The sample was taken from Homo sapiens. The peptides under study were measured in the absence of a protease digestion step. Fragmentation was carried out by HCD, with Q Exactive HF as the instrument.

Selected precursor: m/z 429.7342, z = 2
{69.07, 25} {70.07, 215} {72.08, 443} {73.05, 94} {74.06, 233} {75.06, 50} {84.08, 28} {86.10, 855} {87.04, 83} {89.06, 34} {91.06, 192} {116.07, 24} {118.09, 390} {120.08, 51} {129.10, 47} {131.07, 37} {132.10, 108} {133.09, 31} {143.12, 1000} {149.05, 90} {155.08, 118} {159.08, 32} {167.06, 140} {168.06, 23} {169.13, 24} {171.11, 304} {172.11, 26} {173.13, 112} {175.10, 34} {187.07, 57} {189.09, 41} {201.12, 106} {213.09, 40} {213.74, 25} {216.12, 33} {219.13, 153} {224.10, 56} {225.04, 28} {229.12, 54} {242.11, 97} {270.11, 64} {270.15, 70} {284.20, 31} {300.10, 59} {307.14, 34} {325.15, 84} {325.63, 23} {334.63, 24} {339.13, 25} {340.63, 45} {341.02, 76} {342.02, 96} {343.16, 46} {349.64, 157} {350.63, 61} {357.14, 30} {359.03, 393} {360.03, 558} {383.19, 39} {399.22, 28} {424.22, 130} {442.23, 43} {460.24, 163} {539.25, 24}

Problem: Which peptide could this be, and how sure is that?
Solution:
* GIIDPGSTV (very high)

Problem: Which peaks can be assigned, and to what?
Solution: y1 118.09 | y2 219.13 | y5 460.24 | b2 171.11 | b3 284.20 | b4 399.22 | y2-18 201.12 | y5-18 442.23 | a2 143.12 | PG internal 155.08 | ST internal 189.09 | DP internal 213.09 | PGS-18 internal 224.10 | ID internal 229.12 | PGS internal 242.11 | DPG internal 270.11 | PGST internal 343.16 | DPGS internal 357.14 | IDPG internal 383.19 | imm(P) 70.07 | imm(V) 72.08 | imm(T) 74.06 | imm(L/I) 86.10

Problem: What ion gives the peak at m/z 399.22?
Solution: m/z 399.22, ion b4, the first 4 residues (GIID), charge 1+.

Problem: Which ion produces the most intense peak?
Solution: mz=143.12; ion=a2; description=the first 2 residues (GI), charge 1+, minus CO